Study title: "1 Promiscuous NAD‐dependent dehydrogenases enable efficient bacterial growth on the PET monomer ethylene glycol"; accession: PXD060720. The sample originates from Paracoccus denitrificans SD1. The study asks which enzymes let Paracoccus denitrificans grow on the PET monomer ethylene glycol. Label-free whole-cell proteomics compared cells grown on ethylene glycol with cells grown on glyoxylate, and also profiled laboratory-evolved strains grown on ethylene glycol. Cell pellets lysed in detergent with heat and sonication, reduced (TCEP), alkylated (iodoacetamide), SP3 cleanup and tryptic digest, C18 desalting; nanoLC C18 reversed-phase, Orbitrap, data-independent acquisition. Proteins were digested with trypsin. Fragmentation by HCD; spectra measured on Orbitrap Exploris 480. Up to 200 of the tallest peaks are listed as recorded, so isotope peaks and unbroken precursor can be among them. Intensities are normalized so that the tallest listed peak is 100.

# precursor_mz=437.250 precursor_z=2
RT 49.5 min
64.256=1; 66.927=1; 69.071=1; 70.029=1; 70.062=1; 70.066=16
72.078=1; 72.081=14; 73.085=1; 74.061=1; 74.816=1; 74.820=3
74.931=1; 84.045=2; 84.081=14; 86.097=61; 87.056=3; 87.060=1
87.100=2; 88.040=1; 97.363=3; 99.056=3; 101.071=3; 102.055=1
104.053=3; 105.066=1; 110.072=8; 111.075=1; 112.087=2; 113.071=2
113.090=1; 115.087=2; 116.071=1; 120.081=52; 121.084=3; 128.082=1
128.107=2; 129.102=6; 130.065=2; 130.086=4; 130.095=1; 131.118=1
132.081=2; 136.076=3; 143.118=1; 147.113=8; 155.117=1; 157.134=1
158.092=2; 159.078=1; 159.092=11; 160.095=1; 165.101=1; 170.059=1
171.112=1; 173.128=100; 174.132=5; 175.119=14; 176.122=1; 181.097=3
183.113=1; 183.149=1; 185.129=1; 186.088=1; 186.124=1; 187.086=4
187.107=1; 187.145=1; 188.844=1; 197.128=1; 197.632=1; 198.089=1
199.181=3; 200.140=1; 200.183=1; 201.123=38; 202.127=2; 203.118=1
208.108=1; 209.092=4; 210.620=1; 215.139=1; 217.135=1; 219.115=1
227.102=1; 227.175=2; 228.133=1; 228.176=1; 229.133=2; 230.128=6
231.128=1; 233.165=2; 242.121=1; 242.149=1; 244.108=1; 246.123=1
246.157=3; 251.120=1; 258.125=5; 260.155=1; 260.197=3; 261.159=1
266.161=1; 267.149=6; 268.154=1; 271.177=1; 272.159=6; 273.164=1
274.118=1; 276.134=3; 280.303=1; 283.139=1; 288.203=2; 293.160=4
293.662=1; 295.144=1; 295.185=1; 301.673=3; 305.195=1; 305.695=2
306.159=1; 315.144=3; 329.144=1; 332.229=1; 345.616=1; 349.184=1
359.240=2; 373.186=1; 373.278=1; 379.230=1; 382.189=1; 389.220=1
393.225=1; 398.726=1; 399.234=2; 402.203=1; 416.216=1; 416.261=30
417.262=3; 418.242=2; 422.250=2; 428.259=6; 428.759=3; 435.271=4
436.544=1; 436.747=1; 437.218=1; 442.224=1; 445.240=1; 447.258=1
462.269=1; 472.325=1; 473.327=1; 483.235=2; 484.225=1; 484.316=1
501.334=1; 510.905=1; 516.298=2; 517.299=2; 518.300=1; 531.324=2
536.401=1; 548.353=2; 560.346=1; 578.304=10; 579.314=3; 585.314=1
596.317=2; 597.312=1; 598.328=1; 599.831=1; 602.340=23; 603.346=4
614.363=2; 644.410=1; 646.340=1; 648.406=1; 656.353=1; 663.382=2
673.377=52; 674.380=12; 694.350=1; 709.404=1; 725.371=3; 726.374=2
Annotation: imm. L/I (86.097); imm. L/I M+1 (87.100); imm. R-NH3 (112.087); imm. R-NH3 M+1 (113.090); int GI-CO (143.118); int IA-CO (157.134); y1-NH3 (158.092); imm. W (159.092); imm. W M+1 (160.095); int GI (171.112); a2 (173.128); a2 M+1 (174.132); y1 (175.119); y1 M+1 (176.122); b2-H2O (183.113); int IA (185.129); b2 (201.123); b2 M+1 (202.127); int AW-CO (230.128); int GIA (242.149); int WG (244.108); y2 (246.157); int AW (258.125); b3 (272.159); b3 M+1 (273.164); y5-NH3++ (293.160); y5-NH3++ M+1 (293.662); y5++ (301.673); int AWG (315.144); y3 (359.240); y4-NH3 (399.234); y4 (416.261); y4 M+1 (417.262); y5-NH3 (585.314); y5 (602.340); y5 M+1 (603.346); y6-NH3 (656.353); y6 (673.377); y6 M+1 (674.380)
Sequence: SIAWGIAR (99%)
Modified residues: none
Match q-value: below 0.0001
Residues the ladder does not order: S1-I2